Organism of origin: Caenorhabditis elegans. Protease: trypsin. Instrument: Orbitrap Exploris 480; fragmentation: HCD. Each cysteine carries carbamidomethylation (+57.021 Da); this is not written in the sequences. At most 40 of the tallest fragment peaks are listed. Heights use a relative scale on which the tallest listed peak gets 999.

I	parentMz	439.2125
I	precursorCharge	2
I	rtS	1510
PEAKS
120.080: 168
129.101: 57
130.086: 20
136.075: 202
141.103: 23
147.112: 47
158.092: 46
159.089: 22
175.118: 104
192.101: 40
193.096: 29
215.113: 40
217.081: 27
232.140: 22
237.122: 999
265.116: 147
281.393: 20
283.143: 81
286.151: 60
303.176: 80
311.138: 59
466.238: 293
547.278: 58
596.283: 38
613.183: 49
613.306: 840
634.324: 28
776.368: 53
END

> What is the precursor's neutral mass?
The expression (m/z − 1.00728) × 2 evaluates to 876.410 Da.

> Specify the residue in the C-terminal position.
Arginine, i.e. R.

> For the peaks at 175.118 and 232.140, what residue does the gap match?
The gap amounts to 57.022; the matching residue is glycine (G) at residue mass 57.021.

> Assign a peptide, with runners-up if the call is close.
TYFYAGR
Chance of being right: 99%

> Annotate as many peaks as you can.
y(1) = 175.118 | y(2) = 232.140 | y(3) = 303.176 | y(4) = 466.238 | y(5) = 613.306 | y(6) = 776.368 | b(2) = 265.116 | y(1)-NH3 = 158.092 | y(2)-NH3 = 215.113 | y(3)-NH3 = 286.151 | y(5)-NH3 = 596.283 | a(2) = 237.122 | YF-CO internal = 283.143 | YF internal = 311.138 | imm(F) = 120.080 | imm(Y) = 136.075